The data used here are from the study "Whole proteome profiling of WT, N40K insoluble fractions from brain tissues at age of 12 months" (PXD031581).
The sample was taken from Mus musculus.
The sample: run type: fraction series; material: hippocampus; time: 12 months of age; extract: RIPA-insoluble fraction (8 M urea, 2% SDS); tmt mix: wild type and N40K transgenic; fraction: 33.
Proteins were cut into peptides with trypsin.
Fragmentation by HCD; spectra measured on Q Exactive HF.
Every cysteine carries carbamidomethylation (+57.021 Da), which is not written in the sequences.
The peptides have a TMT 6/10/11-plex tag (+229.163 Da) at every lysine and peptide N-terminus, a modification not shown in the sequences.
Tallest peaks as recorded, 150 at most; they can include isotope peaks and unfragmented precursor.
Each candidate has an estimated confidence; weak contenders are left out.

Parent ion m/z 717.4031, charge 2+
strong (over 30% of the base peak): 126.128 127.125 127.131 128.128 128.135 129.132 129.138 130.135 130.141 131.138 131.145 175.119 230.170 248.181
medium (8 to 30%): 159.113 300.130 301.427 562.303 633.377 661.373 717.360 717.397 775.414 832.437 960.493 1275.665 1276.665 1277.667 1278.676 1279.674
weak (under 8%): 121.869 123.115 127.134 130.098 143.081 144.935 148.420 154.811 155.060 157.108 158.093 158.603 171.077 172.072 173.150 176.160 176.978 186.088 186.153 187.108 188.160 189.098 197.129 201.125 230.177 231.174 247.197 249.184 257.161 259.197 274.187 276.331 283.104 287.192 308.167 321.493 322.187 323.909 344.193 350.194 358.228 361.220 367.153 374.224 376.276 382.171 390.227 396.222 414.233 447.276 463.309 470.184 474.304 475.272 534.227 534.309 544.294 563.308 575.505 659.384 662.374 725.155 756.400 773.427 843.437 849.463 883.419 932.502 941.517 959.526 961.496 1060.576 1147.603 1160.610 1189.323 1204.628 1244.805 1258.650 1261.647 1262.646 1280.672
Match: GSTSVNGQISVR, probability 99%
Chemical formula: C56[13C]4H105N18[15N]O21 | Mass error: +5.5 ppm | Share of listed intensity explained: 76% | Protein's organism: Mus musculus
Peak labels: 126.128 -> reporter | 127.125 -> reporter | 127.131 -> reporter | 127.134 -> reporter | 128.128 -> reporter | 128.135 -> reporter | 129.132 -> reporter | 129.138 -> reporter | 130.135 -> reporter | 130.141 -> reporter | 131.138 -> reporter | 131.145 -> reporter | 157.108 -> y1-H2O | 158.093 -> y1-NH3 | 175.119 -> y1 | 230.170 -> whole tag | 231.174 -> whole tag M+1 | 257.161 -> y2-NH3 | 259.197 -> a1 | 274.187 -> y2 | 287.192 -> b1 | 300.130 -> internal NGQ | 344.193 -> y3-NH3 | 361.220 -> y3 | 374.224 -> b2 | 447.276 -> a3 | 474.304 -> y4 | 475.272 -> b3 | 534.309 -> a4 | 544.294 -> b4-H2O | 562.303 -> b4 | 563.308 -> b4 M+1 | 633.377 -> a5 | 659.384 -> y6 | 661.373 -> b5 | 662.374 -> b5 M+1 | 717.397 -> prec²⁺ | 756.400 -> y7-NH3 | 773.427 -> y7 | 775.414 -> b6 | 832.437 -> b7 | 932.502 -> a8 | 941.517 -> y9-H2O | 959.526 -> y9 | 960.493 -> b8 | 961.496 -> b8 M+1 | 1060.576 -> y10 | 1147.603 -> y11 | 1160.610 -> b10